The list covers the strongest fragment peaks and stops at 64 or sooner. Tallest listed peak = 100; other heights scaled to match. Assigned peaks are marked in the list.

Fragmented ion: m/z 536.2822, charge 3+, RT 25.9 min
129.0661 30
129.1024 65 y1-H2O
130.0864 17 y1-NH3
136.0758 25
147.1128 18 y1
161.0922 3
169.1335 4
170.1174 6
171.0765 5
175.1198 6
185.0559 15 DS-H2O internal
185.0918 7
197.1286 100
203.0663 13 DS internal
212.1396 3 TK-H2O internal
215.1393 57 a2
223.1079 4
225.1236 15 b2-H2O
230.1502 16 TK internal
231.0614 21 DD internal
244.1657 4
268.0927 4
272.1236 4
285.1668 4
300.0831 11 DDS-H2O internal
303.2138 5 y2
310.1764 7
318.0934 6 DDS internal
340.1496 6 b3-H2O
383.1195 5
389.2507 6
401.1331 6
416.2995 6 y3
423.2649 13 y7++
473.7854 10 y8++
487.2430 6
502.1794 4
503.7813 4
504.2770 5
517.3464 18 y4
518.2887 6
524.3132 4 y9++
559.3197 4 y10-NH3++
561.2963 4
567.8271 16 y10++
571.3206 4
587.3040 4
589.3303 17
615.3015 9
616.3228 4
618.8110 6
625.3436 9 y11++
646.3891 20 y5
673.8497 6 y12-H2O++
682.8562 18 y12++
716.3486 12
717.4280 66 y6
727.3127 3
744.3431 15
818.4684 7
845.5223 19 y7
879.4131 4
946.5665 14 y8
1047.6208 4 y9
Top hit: EIDDSTTKAETIRK, probability 0.99
Formula: C66H115N19O27; Monoisotopic mass: 1605.8210 Da; Matched intensity: 59%; Cleavages seen: 12 of 13; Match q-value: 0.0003; Measured neutral mass: 1605.825 Da; Stretches of unproven order: E1-I2

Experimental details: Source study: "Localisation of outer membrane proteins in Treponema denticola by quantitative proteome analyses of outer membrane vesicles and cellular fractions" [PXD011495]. Species sampled: Treponema denticola ATCC 35405. The sample: strain: ATCC 35405. Digestion protease: trypsin. Instrument: Q Exactive (fragmentation by HCD).